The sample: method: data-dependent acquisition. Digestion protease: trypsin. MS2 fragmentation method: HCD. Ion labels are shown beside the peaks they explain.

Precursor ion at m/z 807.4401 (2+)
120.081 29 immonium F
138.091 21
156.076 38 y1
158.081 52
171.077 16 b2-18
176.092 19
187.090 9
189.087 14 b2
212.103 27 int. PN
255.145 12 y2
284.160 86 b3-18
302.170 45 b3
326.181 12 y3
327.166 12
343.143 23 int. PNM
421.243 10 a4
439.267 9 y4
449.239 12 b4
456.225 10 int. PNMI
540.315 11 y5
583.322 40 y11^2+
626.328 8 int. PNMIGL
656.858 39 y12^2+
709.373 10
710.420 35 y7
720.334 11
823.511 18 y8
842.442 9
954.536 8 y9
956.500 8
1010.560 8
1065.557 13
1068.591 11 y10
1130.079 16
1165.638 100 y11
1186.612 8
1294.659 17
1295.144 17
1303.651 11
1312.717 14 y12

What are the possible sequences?
STIFPNMIGLTIAVH
Confidence: 99%

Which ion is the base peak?
m/z 1165.638 is labelled y11, which refers to the last 11 residues (PNMIGLTIAVH), charge 1+.